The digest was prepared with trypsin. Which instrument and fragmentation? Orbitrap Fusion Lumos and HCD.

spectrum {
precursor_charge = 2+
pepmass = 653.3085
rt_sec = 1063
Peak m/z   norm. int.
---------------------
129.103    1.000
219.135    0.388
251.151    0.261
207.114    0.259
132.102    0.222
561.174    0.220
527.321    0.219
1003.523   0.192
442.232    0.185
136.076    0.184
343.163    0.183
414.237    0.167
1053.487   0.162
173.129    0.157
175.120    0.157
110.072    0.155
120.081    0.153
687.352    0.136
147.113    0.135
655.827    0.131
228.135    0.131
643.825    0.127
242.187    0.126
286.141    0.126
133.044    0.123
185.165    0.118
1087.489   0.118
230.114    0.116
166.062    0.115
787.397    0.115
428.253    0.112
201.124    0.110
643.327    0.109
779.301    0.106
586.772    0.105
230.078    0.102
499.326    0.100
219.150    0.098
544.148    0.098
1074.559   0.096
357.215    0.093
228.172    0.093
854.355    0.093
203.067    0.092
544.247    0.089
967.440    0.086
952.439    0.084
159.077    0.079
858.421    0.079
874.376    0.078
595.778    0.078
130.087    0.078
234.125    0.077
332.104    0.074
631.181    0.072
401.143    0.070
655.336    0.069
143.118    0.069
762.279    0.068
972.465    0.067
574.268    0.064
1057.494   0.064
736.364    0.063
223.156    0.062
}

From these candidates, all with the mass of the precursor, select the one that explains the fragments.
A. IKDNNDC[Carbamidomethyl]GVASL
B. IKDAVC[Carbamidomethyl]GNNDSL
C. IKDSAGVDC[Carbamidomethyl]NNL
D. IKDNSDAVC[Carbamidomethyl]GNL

Answer: B (IKDAVC[Carbamidomethyl]GNNDSL). Matching b and y ions: 6 for A, 12 for B, 3 for C and 3 for D.

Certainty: confident
Fragment matches:
132.102	y1
219.135	y2
779.301	y7
242.187	b2
357.215	b3
428.253	b4
527.321	b5
687.352	b6
858.421	b8
972.465	b9
1087.489	b10
544.247	b10²⁺
201.124	y2-H2O
762.279	y7-NH3
499.326	a5
286.141	int DAV
332.104	int C[Carbamidomethyl]GN
401.143	int GNND
414.237	int KDAV
133.044	imm(C(cam))